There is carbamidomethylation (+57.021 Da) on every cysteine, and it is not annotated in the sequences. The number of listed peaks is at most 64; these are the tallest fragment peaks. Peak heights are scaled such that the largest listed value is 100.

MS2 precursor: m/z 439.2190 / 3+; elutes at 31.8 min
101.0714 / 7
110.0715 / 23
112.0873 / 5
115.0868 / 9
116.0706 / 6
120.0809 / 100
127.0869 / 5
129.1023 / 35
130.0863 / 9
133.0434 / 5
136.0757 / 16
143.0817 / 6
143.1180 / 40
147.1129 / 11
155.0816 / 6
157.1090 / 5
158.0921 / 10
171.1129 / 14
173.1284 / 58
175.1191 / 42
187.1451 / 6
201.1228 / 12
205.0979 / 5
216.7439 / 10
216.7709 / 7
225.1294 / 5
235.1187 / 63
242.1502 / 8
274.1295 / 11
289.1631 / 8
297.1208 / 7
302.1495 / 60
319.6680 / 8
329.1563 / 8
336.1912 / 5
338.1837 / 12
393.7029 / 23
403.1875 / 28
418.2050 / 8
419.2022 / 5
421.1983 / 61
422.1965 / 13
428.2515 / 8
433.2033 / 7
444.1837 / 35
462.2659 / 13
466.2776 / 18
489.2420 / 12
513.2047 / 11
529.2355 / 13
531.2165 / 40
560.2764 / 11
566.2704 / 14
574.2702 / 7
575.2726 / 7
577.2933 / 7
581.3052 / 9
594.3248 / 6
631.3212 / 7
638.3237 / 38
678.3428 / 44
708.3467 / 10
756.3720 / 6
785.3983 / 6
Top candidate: KAEVPCAAAEGGR
ID confidence: probable
Close rivals: none in contention
Modifications: only the fixed ones
Molecular formula: C53H90N18O19S
Theoretical neutral mass: 1314.6350 Da
Bonds covered: 7 of 12
Taxon: Homo sapiens
Observed mass: 1314.635 Da
Order not shown by the fragments: K1-V4, P5-C6
Assigned peaks:
mz,ion
112.0873,immonium R-NH3
133.0434,immonium C(cam)
157.1090,y_1-H2O
158.0921,y_1-NH3
175.1191,y_1
289.1631,y_3
418.2050,y_4
428.2515,b_4
489.2420,y_5
560.2764,y_6
631.3212,y_7
756.3720,b_7
Likely co-fragmented peptide: RGDDSFGDKYR (3+, m/z 439.21): b_3 329.1563, y_2 338.1837, b_4 444.1837, y_3 466.2776, b_5 531.2165, y_4 581.3052, y_5 638.3237, y_6 785.3983

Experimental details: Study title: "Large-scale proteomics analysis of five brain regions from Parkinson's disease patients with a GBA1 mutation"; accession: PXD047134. The sample was obtained from Homo sapiens. Conditions of this sample: material: brain tissue; clinical group: idiopathic Parkinson's disease. The digestion used trypsin. Mass spectrometer: Q Exactive HF. Fragmentation method: HCD.